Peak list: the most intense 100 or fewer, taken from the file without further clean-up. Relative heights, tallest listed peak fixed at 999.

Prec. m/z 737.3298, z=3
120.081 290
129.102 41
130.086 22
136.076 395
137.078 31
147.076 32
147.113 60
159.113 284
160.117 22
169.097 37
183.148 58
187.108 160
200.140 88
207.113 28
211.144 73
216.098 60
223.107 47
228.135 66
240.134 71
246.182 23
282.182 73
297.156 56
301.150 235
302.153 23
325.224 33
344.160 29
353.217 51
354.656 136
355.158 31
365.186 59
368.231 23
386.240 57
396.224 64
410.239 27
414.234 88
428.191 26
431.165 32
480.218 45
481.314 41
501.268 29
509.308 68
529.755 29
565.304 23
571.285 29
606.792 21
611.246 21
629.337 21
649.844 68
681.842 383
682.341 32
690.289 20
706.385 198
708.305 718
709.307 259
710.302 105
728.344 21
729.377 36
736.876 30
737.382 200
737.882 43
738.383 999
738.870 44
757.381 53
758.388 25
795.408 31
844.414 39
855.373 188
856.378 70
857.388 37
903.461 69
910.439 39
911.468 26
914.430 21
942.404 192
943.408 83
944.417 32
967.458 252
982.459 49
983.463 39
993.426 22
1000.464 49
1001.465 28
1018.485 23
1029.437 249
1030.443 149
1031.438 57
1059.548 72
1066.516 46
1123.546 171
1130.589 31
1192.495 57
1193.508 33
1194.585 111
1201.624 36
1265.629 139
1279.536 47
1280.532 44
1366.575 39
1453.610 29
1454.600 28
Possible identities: {"SVNISQQSSSYSSFPMDSMK": "99%"}
PTMs: none
Explained intensity: 54%
Bond coverage: 16 of 19
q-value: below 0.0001
Residues whose order the peaks leave open: S1-V2, S18-M19
Annotated peaks: y1 147.113; y3 365.186; y4 480.218; y5 611.246; y6 708.305; y6^2 354.656; y7 855.373; y7^2 428.191; y8 942.404; y9 1029.437; y10 1192.495; y11 1279.536; y12 1366.575; y13 1453.610; b2 187.108; b3 301.150; b4 414.234; b5 501.268; b7 757.381; b8 844.414; b10 1018.485; y1-18 129.102; y1-17 130.086; y6-18 690.289; b2-18 169.097; b4-18 396.224; b9-17 914.430; b10-18 1000.464; a2 159.113; a4 386.240; NI-28 internal 200.140; SQ internal 216.098; NI internal 228.135; immonium F 120.081; immonium Y 136.076; immonium Y+i 137.078; a2+i 160.117; b3+i 302.153; y6^2+i 355.158; y6+i 709.307; b7+i 758.388; y7+i 856.378; y7+2i 857.388; y8+i 943.408; y8+2i 944.417; b10-18+i 1001.465; y9+i 1030.443; y9+2i 1031.438; y10+i 1193.508; y11+i 1280.532

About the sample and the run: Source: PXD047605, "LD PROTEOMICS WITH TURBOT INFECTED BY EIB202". organism=Scophthalmus maximus. Experimental condition: material: liver lipid droplets; time: 48 hours post-injection; treatment: PBS injection (control). Enzyme: trypsin. Acquisition: HCD on Q Exactive HF.